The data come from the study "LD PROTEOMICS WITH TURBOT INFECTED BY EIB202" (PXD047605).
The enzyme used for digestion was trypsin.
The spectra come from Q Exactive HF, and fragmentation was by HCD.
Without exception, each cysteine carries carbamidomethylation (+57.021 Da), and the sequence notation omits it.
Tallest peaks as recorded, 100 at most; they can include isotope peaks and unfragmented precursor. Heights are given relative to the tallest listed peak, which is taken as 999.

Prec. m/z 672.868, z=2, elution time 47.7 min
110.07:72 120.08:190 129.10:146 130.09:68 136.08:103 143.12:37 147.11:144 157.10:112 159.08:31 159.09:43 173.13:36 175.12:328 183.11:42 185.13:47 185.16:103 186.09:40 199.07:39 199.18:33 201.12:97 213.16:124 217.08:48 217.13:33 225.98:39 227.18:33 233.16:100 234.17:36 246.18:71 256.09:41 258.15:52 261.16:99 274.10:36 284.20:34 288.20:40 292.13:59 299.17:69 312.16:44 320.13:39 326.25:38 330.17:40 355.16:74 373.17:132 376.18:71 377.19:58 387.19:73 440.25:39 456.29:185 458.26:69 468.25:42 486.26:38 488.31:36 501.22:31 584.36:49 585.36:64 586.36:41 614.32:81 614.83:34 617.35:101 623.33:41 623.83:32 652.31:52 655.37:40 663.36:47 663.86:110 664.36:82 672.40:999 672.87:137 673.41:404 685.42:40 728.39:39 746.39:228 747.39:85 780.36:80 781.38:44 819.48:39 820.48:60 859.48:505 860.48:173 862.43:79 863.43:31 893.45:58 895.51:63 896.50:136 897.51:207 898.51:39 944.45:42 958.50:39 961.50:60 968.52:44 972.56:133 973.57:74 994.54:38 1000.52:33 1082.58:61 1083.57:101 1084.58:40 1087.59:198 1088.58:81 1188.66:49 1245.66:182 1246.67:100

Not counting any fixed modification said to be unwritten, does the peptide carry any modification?
No.

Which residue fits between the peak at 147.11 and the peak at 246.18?
The gap is 99.07, which matches valine (V), residue mass 99.07.

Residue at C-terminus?
K, lysine.

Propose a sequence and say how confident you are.
VGTDILEEEIVK
Confidence: 99%

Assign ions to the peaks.
129.10: a2
130.09: y1-17
147.11: y1
157.10: b2
246.18: y2
256.09: internal GTD-18
258.15: b3
274.10: internal GTD
312.16: internal TDI-18
330.17: internal TDI
355.16: b4-18
373.17: b4
387.19: internal GTDI
458.26: a5
468.25: b5-18
486.26: b5
488.31: y4
501.22: internal LEEE
614.32: y11-18^2
617.35: y5
623.33: y11^2
623.83: y11^2 isotope
663.86: prec-18^2
664.36: prec-18^2 isotope
672.87: prec^2
728.39: b7
746.39: y6
747.39: y6 isotope
859.48: y7
860.48: y7 isotope
972.56: y8
973.57: y8 isotope
1087.59: y9
1188.66: y10
1245.66: y11

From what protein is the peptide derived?
Elongation factor 1-delta-like (F2P81_000434, A0A6A4TW11), residues 461 to 472; it is shared, with other genes numbering 2.

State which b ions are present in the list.
b2, b3, b4, b5 and b7.

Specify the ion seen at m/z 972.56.
m/z: 972.56 | Ion: y8 | Description: the last 8 residues (ILEEEIVK), charge 1+